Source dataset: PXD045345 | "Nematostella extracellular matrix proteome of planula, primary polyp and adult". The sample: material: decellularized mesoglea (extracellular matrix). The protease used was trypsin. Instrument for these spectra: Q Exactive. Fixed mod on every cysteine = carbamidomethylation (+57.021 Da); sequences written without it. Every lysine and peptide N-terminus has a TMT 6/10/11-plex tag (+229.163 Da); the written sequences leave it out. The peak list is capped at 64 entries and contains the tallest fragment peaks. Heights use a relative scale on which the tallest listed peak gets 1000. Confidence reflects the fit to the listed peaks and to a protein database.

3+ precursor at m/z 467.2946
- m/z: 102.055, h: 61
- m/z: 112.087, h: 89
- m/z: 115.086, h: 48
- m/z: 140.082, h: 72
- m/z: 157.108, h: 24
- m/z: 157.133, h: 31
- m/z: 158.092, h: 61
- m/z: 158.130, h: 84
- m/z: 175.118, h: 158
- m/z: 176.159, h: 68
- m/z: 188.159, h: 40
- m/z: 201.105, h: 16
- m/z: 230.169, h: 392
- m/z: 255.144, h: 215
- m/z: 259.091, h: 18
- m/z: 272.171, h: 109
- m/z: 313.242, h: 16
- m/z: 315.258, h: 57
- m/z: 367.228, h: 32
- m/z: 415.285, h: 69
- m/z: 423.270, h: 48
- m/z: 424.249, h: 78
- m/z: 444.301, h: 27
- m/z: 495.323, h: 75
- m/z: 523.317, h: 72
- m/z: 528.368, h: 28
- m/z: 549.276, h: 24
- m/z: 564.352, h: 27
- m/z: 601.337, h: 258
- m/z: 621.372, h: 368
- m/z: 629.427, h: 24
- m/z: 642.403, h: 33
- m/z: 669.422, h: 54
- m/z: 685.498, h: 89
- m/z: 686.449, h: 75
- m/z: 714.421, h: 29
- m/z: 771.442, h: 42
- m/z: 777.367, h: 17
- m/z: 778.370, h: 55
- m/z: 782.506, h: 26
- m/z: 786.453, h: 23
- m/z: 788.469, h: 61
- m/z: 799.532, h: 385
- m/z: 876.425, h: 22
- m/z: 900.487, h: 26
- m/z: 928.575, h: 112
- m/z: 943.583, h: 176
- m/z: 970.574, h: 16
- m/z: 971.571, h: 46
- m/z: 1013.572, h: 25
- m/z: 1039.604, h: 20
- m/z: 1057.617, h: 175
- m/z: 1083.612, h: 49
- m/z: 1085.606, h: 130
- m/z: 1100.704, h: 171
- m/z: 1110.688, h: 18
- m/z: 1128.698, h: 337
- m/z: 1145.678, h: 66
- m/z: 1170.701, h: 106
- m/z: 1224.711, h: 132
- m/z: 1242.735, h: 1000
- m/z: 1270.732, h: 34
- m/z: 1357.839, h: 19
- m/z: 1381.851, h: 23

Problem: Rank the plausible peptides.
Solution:
#1 IEELGKPR (99%)

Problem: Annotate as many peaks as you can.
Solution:
y1: 175.118
y2: 272.171
y3: 629.427
y4: 686.449
y5: 799.532
y6: 928.575
y7: 1057.617
b3: 601.337
b4: 714.421
b5: 771.442
b6: 1128.698
y1-18: 157.108
y1-17: 158.092
y2-17: 255.144
y4-17: 669.422
y5-17: 782.506
y7-18: 1039.604
b6-18: 1110.688
a1: 315.258
a2: 444.301
a6: 1100.704
internal-LGK: 528.368
imm. E: 102.055
imm. R-17: 112.087
whole tag: 230.169

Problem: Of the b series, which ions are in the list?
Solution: b3, b4, b5 and b6.

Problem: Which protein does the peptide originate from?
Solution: Calx-beta domain-containing protein (NEMVEDRAFT_v1g239709, A7RP49), residues 648 to 655.